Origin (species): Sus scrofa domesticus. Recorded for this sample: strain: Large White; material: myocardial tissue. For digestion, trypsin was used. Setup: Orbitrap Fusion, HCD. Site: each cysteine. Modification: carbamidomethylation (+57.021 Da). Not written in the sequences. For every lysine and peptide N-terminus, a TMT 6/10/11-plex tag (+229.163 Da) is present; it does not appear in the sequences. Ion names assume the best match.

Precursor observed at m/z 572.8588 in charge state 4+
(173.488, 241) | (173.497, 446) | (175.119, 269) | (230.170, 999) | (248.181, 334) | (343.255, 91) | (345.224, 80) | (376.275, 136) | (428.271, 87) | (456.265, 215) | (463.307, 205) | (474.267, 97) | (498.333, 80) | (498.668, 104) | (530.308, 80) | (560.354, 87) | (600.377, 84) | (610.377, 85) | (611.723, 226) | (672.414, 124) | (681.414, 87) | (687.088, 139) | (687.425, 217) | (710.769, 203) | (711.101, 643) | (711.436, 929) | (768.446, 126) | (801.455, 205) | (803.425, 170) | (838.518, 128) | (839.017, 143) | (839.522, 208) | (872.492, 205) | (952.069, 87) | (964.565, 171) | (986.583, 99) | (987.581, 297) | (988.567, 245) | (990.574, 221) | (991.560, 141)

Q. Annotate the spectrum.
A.
230.170  whole tag
376.275  y1
428.271  a2
456.265  b2
463.307  y2
560.354  b10^3
610.377  y3
611.723  y11^3
681.414  y4
768.446  y5
964.565  y7

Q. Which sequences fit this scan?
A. PEPGKKPVSAFSK
Match confidence: confident